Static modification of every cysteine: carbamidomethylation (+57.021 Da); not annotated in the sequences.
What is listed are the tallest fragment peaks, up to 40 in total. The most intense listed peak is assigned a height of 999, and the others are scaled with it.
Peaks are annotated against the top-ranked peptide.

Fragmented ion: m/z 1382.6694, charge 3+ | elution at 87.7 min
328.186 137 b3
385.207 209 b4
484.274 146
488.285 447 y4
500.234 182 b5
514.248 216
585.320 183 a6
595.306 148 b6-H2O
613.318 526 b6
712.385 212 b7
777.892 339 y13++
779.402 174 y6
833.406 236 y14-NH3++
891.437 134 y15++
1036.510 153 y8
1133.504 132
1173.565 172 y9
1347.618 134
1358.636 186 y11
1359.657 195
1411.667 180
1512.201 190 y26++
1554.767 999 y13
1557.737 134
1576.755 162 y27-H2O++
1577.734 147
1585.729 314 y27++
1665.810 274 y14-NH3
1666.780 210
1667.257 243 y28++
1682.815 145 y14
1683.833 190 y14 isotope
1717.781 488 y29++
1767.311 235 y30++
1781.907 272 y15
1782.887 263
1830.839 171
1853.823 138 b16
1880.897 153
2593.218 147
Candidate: VEVGDLVTYFSDYEVDLNNAVVQPVGQHQEYQPFPK + a sodium ion in place of a proton (+21.982 Da) (site open), toss-up, 40%
Precursor neutral mass: 4144.986 Da

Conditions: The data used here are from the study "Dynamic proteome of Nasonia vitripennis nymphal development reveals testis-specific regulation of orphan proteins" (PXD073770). Species: Nasonia vitripennis. The peptides come from proteins digested with trypsin. Instrument: Q Exactive HF.